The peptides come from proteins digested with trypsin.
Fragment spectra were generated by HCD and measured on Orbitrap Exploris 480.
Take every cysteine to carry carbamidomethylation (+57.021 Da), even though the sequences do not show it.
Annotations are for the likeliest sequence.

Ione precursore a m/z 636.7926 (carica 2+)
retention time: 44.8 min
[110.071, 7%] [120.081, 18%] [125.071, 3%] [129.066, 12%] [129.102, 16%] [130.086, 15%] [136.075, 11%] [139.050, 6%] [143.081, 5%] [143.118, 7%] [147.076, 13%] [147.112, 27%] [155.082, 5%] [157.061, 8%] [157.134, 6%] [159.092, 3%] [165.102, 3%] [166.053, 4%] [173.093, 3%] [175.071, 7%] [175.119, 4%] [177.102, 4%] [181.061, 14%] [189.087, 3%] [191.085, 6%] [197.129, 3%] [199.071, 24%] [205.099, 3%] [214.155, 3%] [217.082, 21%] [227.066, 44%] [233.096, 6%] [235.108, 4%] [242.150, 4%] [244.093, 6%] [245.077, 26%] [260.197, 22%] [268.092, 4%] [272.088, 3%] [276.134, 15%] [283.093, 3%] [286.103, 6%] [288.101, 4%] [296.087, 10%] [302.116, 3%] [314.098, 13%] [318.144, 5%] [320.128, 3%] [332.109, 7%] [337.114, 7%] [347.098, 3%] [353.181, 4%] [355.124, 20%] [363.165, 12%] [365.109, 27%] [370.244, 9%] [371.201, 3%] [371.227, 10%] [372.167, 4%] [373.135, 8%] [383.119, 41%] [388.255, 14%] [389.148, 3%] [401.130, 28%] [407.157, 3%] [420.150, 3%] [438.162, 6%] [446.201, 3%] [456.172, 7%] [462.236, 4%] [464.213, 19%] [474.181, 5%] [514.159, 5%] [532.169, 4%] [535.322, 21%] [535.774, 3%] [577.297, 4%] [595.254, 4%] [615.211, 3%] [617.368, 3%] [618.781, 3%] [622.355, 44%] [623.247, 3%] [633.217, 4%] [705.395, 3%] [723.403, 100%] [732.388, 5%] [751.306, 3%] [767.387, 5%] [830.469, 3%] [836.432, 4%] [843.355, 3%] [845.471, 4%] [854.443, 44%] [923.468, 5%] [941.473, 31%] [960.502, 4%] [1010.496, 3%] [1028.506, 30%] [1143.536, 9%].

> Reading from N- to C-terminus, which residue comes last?
Lysine, symbol K.

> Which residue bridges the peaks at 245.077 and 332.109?
The gap comes to 87.032. The residue that fits is serine (S), residue mass 87.032.

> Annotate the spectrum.
imm F	120.081
y1-H2O	129.102
y1-NH3	130.086
internal-SS-CO	147.076
y1	147.112
internal-SS-H2O	157.061
internal-SS	175.071
internal-TS	189.087
internal-MT-CO	205.099
internal-QI-CO	214.155
a2	217.082
b2-H2O	227.066
internal-MT	233.096
internal-SF	235.108
internal-QI	242.150
b2	245.077
y2	260.197
internal-FQ	276.134
internal-SMT-H2O	302.116
b3-H2O	314.098
internal-SMT	320.128
b3	332.109
internal-SFQ	363.165
y3-H2O	370.244
y3-NH3	371.227
y3	388.255
b4-H2O	401.130
internal-SSMT	407.157
y8-H2O++	462.236
internal-TSFQ	464.213
b5-H2O	532.169
y4	535.322
y5	622.355
b6-H2O	633.217
y6-H2O	705.395
y6	723.403
y7-H2O	836.432
y7	854.443
y8-H2O	923.468
y8	941.473
y9-H2O	1010.496
y9	1028.506
y10	1143.536

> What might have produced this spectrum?
EDSSMTSFQIK
Confidence: confident